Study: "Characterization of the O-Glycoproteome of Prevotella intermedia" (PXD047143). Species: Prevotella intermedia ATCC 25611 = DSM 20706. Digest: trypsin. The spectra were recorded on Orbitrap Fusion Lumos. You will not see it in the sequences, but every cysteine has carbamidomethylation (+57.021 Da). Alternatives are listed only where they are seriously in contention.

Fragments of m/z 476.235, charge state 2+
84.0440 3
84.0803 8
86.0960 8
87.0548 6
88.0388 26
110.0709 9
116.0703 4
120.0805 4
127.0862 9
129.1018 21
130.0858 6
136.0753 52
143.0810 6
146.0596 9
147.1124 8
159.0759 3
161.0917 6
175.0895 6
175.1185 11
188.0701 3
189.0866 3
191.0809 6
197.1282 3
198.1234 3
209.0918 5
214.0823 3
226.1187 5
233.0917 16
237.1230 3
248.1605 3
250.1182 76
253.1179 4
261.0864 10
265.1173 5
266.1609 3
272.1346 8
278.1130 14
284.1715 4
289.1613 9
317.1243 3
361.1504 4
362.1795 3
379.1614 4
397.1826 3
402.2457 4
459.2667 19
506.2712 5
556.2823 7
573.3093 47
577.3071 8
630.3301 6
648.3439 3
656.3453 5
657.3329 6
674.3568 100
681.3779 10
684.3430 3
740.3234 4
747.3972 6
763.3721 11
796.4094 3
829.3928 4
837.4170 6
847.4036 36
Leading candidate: NYTNGINR (0.99)
Chemical formula: C39H62N14O14; Calculated monoisotopic mass: 950.4570 Da; Bonds covered: 7 of 7; Observed mass: 950.455 Da; Order taken from the database: none
What each peak is:
86.10	imm. L/I
87.05	a1
136.08	imm. Y
175.12	y1
237.12	internal YT-28
250.12	a2
261.09	b2-17
265.12	internal YT
272.13	y2-17
278.11	b2
289.16	y2
361.15	b3-18
379.16	b3
402.25	y3
459.27	y4
556.28	y5-17
573.31	y5
656.35	y6-18
657.33	y6-17
674.36	y6
837.42	y7